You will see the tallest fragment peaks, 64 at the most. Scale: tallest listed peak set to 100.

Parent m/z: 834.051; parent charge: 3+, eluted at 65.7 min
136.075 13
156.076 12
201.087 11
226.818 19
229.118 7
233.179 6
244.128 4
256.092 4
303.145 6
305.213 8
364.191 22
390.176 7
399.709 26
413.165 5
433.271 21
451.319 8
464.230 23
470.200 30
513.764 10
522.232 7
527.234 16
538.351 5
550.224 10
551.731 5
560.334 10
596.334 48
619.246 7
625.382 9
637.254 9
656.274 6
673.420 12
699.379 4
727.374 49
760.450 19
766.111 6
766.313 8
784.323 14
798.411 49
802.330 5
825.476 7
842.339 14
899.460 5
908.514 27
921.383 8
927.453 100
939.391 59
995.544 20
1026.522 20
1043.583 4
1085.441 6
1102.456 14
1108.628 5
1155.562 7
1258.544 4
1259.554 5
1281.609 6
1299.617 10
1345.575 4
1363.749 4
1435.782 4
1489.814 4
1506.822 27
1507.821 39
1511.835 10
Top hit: (tmtpro)-QYMAEVESGVYPGEEHSFH [near certain, 99%]
Modifications: a TMTpro tag on the N-terminus | Intensity explained: 60% | Backbone bonds with an ion: 17 of 18 | Neutral mass: 2499.131 Da | Residues whose order the peaks leave open: G13-E14
Fragment ions: {"136.075": "immonium Y", "156.076": "y1", "201.087": "AE internal", "229.118": "EV internal", "244.128": "SGV internal", "303.145": "y2", "305.213": "intact tag", "390.176": "y3", "413.165": "PGEE internal", "433.271": "b1", "470.200": "y8(2+)", "527.234": "y4", "550.224": "PGEEH internal", "551.731": "y9(2+)", "596.334": "b2", "637.254": "PGEEHS internal", "656.274": "y5", "699.379": "a3", "727.374": "b3", "798.411": "b4", "842.339": "y7", "899.460": "a5", "921.383": "y8-H2O", "927.453": "b5", "939.391": "y8", "1026.522": "b6", "1102.456": "y9", "1155.562": "b7", "1258.544": "y11", "1259.554": "y11 13C", "1281.609": "b9-H2O", "1299.617": "b9", "1345.575": "y12"}

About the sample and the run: Digest: trypsin. What were the spectra measured on? Orbitrap Fusion Lumos.